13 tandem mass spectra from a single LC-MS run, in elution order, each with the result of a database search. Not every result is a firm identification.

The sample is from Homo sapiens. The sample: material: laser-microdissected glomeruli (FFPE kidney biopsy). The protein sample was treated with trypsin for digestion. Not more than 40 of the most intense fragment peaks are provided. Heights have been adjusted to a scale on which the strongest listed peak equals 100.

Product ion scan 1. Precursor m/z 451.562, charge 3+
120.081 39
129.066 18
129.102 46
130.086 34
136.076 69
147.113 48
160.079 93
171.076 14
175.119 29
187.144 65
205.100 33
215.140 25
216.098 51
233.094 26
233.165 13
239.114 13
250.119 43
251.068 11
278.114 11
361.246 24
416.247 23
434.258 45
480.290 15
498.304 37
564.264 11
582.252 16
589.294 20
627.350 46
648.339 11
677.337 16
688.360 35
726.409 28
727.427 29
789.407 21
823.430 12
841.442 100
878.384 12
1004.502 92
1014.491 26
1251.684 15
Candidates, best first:
- TLFLDN(deam)HQAHR (0.35)
Ion assignments: {"y1": 175.119, "y5": 648.339, "y7": 878.384, "b2": 215.140, "a2": 187.144, "imm. F": 120.081}

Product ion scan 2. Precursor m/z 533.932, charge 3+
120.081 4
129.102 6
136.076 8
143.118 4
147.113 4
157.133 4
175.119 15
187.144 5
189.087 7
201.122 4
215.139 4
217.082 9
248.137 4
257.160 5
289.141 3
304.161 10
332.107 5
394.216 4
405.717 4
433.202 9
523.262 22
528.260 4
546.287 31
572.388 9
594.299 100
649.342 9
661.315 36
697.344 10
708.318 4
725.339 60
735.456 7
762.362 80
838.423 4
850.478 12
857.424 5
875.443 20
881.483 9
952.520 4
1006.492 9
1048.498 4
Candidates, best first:
- NK(me)HEAMITDLEER (0.85)
Ion assignments: {"y1": 175.119, "y2": 304.161, "y3": 433.202, "y4": 546.287, "y5": 661.315, "y6": 762.362, "y7": 875.443, "y8": 1006.492, "b2": 257.160, "b3": 394.216, "b4": 523.262, "b5": 594.299, "b6": 725.339, "b7": 838.423, "b2-H2O++": 120.081, "b5-NH3++": 289.141, "b6-NH3": 708.318, "a6": 697.344, "p-NH3+++": 528.260, "int. IT-CO": 187.144, "int. TD-CO": 189.087, "int. IT": 215.139, "int. TD": 217.082}

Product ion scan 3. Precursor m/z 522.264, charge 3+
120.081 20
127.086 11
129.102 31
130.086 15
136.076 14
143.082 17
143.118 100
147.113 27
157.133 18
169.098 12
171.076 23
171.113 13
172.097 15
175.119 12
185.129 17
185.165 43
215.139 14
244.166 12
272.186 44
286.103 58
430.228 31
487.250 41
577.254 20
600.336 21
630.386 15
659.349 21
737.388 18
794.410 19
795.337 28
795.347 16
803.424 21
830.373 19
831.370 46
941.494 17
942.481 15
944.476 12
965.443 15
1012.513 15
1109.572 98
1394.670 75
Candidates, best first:
- GIP(ox)GDPAFGHLGP(ox)P(ox)GK (0.70)
Ion assignments: {"y1": 147.113, "y4": 430.228, "y5": 487.250, "y6": 600.336, "y7": 737.388, "y8": 794.410, "y9": 941.494, "y10": 1012.513, "y11": 1109.572, "y14": 1394.670, "b2": 171.113, "b10": 965.443, "y1-H2O": 129.102, "y1-NH3": 130.086, "a2": 143.118, "int. P(ox)G-CO": 143.082, "int. PA": 169.098, "int. P(ox)G": 171.076, "int. P(ox)GD": 286.103, "imm. F": 120.081}

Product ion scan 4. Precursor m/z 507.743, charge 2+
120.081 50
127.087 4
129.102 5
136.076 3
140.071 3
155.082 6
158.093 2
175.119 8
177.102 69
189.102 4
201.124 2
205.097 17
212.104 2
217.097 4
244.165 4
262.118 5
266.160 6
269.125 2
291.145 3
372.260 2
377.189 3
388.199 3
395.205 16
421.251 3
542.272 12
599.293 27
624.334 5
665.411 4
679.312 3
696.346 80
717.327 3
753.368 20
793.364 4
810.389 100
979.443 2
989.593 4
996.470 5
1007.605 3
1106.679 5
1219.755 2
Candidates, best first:
- GFGGPGFGYR (0.99)
Ion assignments: {"y1": 175.119, "y3": 395.205, "y4": 542.272, "y5": 599.293, "y6": 696.346, "y7": 753.368, "y7++": 377.189, "y8": 810.389, "b2": 205.097, "b3": 262.118, "y1-NH3": 158.093, "y8-NH3": 793.364, "a2": 177.102, "int. GP-CO": 127.087, "int. GP": 155.082, "int. GGP": 212.104, "int. GGPG": 269.125, "imm. F": 120.081, "imm. Y": 136.076}

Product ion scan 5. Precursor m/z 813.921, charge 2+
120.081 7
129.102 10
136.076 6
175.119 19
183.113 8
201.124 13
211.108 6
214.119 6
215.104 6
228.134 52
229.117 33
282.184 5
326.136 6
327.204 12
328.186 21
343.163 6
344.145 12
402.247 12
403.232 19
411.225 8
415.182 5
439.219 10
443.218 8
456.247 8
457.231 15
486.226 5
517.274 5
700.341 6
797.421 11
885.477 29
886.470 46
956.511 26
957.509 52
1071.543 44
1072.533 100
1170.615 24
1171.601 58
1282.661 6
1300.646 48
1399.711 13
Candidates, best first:
- LNVEVDAAPTVDLN(deam)R (0.45)
Ion assignments: {"y1": 175.119, "y3": 403.232, "y8": 886.470, "y9": 957.509, "y10": 1072.533, "y11": 1171.601, "y12": 1300.646, "y13": 1399.711, "b2": 228.134, "b3": 327.204, "b4": 456.247, "y7-H2O": 797.421, "b2-NH3": 211.108, "b4-NH3": 439.219, "int. TV-H2O": 183.113, "int. TV": 201.124, "int. NV": 214.119, "int. VD": 215.104, "int. VE": 229.117, "int. EVD-H2O": 326.136, "int. VEV": 328.186, "int. NVE": 343.163, "int. EVD": 344.145, "int. EVDA": 415.182, "int. VEVD": 443.218}

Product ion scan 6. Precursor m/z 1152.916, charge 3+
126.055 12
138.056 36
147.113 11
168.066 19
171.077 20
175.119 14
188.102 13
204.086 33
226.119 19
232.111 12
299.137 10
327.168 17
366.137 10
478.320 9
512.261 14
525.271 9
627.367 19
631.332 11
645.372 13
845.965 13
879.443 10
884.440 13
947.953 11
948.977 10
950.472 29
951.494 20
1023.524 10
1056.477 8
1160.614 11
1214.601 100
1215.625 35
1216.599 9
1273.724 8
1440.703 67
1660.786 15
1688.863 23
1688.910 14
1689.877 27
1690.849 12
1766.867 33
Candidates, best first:
- GISHHVTFAPLLSDNVPQTPEPPTQESQSNVK selected as M+2 (0.90)
Ion assignments: {"y1": 147.113, "y11": 1214.601, "y13": 1440.703, "y16": 1766.867, "b6": 631.332, "b8": 879.443, "b9": 950.472, "b11": 1160.614, "b12": 1273.724, "b16": 1688.863, "y31-NH3++": 1690.849, "b18-NH3++": 948.977, "int. PQ": 226.119, "int. PQT": 327.168, "b16 isotope": 1689.877}

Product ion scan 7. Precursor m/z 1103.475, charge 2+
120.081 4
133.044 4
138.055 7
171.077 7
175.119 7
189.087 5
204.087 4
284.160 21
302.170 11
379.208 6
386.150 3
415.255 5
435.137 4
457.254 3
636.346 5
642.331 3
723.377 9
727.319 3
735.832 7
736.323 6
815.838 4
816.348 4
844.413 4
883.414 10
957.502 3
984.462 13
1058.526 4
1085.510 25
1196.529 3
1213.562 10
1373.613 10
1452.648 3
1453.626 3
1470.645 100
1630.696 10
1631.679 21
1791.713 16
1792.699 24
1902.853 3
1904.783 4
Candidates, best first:
- TSILC(cam)C(cam)PC(cam)QTTC(cam)SGSLGFR selected as M+1 (0.65)
Ion assignments: {"y1": 175.119, "y3": 379.208, "y6": 636.346, "y7": 723.377, "y8": 883.414, "y9": 984.462, "y10": 1085.510, "y11": 1213.562, "y12": 1373.613, "y13": 1470.645, "y13++": 735.832, "y14": 1630.696, "y14++": 815.838, "b2": 189.087, "b3": 302.170, "b4": 415.255, "y11-NH3": 1196.529, "y13-H2O": 1452.648, "y13-NH3": 1453.626, "y13-NH3++": 727.319, "b2-H2O": 171.077, "b3-H2O": 284.160, "int. PC(cam)Q": 386.150, "imm. F": 120.081, "imm. C(cam)": 133.044}

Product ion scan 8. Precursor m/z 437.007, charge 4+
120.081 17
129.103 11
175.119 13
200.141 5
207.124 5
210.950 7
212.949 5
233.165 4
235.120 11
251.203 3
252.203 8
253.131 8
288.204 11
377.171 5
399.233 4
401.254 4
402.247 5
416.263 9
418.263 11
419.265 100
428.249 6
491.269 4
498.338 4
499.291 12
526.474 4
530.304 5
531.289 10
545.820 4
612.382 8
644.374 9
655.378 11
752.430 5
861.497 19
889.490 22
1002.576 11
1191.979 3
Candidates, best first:
- KAGK(ac)LDPHLVLDQLR (0.80)
Ion assignments: {"y1": 175.119, "y2": 288.204, "y3": 416.263, "y4": 531.289, "y5": 644.374, "y9++": 545.820, "b2": 200.141, "b6": 655.378, "b7": 752.430, "b8": 889.490, "b9": 1002.576, "y3-NH3": 399.233, "b3-H2O++": 120.081, "a8": 861.497}

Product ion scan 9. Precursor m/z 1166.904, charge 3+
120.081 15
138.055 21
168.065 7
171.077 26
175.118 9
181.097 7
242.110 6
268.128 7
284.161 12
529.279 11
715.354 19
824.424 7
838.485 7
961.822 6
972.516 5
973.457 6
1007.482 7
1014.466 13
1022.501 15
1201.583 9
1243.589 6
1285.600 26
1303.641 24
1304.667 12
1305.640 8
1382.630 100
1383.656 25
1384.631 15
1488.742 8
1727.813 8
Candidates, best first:
- APELPSGSGPEPLAPSPVSPTFPPSSPSDWPQER selected as M+1 (0.60)
Ion assignments: {"y1": 175.118, "y4": 529.279, "y5": 715.354, "y8": 1014.466, "y11": 1285.600, "y12": 1382.630, "y15": 1727.813, "b14": 1303.641, "int. SPV": 284.161, "imm. F": 120.081}

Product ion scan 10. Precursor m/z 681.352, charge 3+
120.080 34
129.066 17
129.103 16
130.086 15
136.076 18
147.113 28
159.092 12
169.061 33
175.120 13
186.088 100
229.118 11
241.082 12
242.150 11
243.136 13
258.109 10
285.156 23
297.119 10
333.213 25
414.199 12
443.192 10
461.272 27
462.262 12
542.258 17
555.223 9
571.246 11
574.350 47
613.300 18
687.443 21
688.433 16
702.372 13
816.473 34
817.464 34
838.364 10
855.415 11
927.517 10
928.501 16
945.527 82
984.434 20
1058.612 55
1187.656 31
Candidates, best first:
- GQVEQANQELQ(deam)ELIQSVK (0.80)
Ion assignments: {"y1": 147.113, "y3": 333.213, "y4": 461.272, "y6": 687.443, "y8": 945.527, "y9": 1058.612, "y10": 1187.656, "b2": 186.088, "b3": 285.156, "b4": 414.199, "b5": 542.258, "b6": 613.300, "b9": 984.434, "y1-H2O": 129.103, "y1-NH3": 130.086, "y8-H2O": 927.517, "y8-NH3": 928.501, "b2-NH3": 169.061, "b8-NH3": 838.364, "int. VE": 229.118, "int. IQ": 242.150, "int. EL": 243.136, "int. EQ": 258.109, "int. EQAN": 443.192}

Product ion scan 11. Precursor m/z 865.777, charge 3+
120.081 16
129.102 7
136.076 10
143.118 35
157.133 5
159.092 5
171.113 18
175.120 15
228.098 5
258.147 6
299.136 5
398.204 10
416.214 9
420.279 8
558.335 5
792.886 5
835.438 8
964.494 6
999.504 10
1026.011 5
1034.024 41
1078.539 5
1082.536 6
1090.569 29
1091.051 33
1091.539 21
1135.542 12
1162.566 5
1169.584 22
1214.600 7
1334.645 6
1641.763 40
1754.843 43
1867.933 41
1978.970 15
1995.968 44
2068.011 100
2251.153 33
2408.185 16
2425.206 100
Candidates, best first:
- AVSSAIAQLLGEVAQGNENYAGIAAR and a sodium ion in place of a proton (+21.982 Da), position not fixed by the fragments (0.90)
Ion assignments: {"y1": 175.120, "y6": 558.335, "y8": 835.438, "y9": 964.494, "y10": 1078.539, "y11": 1135.542, "y13": 1334.645, "y15++": 792.886, "y16": 1641.763, "y17": 1754.843, "y18": 1867.933, "y19": 1995.968, "y20++": 1034.024, "y21++": 1090.569, "y22": 2251.153, "y23++": 1169.584, "y24": 2425.206, "b2": 171.113, "b3": 258.147, "b5": 416.214, "y19-NH3": 1978.970, "y24-NH3": 2408.185, "b5-H2O": 398.204, "a2": 143.118, "imm. Y": 136.076}

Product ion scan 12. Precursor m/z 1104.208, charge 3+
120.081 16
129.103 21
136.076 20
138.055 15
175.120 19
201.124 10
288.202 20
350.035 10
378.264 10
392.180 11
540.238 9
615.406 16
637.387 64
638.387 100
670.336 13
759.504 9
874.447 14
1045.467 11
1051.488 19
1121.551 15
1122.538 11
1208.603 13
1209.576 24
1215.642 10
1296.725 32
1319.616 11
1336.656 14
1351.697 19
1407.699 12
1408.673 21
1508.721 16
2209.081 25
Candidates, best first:
- DLYMKN(deam)GQGFALVYSITAQSTFNDLQDLR selected as M+1 (0.85)
Ion assignments: {"y1": 175.120, "y2": 288.202, "y9": 1121.551, "y10": 1208.603, "y11": 1336.656, "y12": 1407.699, "y13": 1508.721, "b3": 392.180, "y11-NH3": 1319.616, "a2": 201.124, "imm. F": 120.081, "imm. Y": 136.076}

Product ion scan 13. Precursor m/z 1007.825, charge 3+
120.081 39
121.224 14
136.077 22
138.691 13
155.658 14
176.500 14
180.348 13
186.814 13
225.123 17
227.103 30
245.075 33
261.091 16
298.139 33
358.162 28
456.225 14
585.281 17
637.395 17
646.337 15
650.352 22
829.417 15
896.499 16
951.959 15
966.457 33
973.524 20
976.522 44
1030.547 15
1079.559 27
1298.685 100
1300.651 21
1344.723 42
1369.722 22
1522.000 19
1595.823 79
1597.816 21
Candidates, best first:
- DELAGVMIFSTMEPEAPDLDLVEIEQK selected as M+2 (0.90)
Ion assignments: {"y5": 646.337, "y8": 973.524, "y11": 1298.685, "y12": 1369.722, "y14": 1595.823, "b2": 245.075, "b3": 358.162, "b6": 585.281, "b8": 829.417, "int. EP": 227.103, "int. ME": 261.091, "int. PEA": 298.139, "imm. F": 120.081}